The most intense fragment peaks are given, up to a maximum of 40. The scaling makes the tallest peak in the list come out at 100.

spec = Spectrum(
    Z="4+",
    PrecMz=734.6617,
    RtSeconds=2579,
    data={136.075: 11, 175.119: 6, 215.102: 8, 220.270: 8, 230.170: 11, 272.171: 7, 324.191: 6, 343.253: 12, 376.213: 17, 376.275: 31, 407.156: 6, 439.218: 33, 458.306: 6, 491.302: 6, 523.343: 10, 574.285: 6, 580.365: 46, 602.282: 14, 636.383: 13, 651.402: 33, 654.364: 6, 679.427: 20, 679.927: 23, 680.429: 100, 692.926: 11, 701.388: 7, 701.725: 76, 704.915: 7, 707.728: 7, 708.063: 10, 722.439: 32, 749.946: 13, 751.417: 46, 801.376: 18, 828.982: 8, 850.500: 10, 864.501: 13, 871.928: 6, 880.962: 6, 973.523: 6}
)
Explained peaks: {"376.28": "y_1 +K(+229.16)", "491.30": "y_2 +D", "654.36": "y_3 +Y", "751.42": "y_4 +P", "376.21": "y_4++", "864.50": "y_5 +L", "636.38": "b_7++", "692.93": "b_8++ +L", "749.95": "b_9++ +N", "828.98": "b_11++ +TG", "136.08": "imm(Y)", "230.17": "cleaved tag"}
Candidates:
* (+229.16)-K(+229.16)EVLVEDLNTGAQDTLPYDK(+229.16)	90%
Mods: a TMT 6/10/11-plex tag on the N-terminus, a TMT 6/10/11-plex tag on K1 and a TMT 6/10/11-plex tag on K20
Formula: C122[13C]12H218N27[15N]3O42
Calculated monoisotopic mass: 2934.6159 Da
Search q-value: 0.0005
Residues the ladder does not order: K1-D7, T10-G11, A12-T15

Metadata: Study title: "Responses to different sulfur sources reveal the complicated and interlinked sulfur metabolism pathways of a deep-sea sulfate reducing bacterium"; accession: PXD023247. Species: Oceanidesulfovibrio marinus. Sample conditions: run type: fraction series; strain: CS1; material: cells. Digest: trypsin. Precursors were fragmented using HCD; instrument: Q Exactive Plus.